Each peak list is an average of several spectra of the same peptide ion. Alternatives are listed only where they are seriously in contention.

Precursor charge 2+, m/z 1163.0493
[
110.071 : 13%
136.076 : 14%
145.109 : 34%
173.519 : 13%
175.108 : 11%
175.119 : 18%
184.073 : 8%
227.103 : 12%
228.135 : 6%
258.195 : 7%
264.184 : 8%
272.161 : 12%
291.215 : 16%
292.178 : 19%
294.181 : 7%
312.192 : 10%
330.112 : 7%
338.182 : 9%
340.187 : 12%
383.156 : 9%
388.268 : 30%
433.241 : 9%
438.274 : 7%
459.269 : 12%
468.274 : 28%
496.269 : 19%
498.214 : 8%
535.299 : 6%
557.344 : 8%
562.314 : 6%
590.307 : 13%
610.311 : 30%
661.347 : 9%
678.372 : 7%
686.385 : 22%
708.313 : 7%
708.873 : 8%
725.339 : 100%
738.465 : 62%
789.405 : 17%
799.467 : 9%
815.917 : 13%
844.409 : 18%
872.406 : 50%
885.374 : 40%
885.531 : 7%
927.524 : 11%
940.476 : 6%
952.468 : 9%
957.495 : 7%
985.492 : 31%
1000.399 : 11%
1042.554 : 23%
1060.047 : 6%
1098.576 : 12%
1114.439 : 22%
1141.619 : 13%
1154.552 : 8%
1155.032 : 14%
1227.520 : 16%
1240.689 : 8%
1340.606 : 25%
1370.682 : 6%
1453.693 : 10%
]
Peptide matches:
1) (itraq4)-FGFNDFILLNDC(cam)NLC(cam)YR 95%
Modified residues: an iTRAQ 4-plex tag on the N-terminus, carbamidomethylation on C12 and carbamidomethylation on C15
Protein match: Metacaspase-2 (MCA2, Q8IL84)
Order not shown by the fragments: G2-F3, C12-L14
What each peak is:
[
110.071 : 13% = ?
136.076 : 14% = immonium Y
145.109 : 34% = tag ion
173.519 : 13% = ?
175.108 : 11% = ?
175.119 : 18% = y1
184.073 : 8% = ?
227.103 : 12% = ?
228.135 : 6% = internal-LN
258.195 : 7% = ?
264.184 : 8% = a1
272.161 : 12% = ?
291.215 : 16% = ?
292.178 : 19% = b1
294.181 : 7% = ?
312.192 : 10% = ?
330.112 : 7% = ?
338.182 : 9% = y2
340.187 : 12% = ?
383.156 : 9% = ?
388.268 : 30% = ?
433.241 : 9% = ?
438.274 : 7% = ?
459.269 : 12% = ?
468.274 : 28% = a3
496.269 : 19% = b3
498.214 : 8% = y3
535.299 : 6% = ?
557.344 : 8% = ?
562.314 : 6% = ?
590.307 : 13% = ?
610.311 : 30% = b4
661.347 : 9% = ?
678.372 : 7% = ?
686.385 : 22% = ?
708.313 : 7% = b5-NH3
708.873 : 8% = ?
725.339 : 100% = b5
738.465 : 62% = ?
789.405 : 17% = ?
799.467 : 9% = ?
815.917 : 13% = ?
844.409 : 18% = a6
872.406 : 50% = b6
885.374 : 40% = y6
885.531 : 7% = ?
927.524 : 11% = ?
940.476 : 6% = ?
952.468 : 9% = ?
957.495 : 7% = a7
985.492 : 31% = b7
1000.399 : 11% = y7
1042.554 : 23% = ?
1060.047 : 6% = ?
1098.576 : 12% = b8
1114.439 : 22% = y8
1141.619 : 13% = ?
1154.552 : 8% = ?
1155.032 : 14% = ?
1227.520 : 16% = y9
1240.689 : 8% = ?
1340.606 : 25% = y10
1370.682 : 6% = ?
1453.693 : 10% = y11
]

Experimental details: The sample is from Plasmodium falciparum. MS2 fragmentation method: HCD.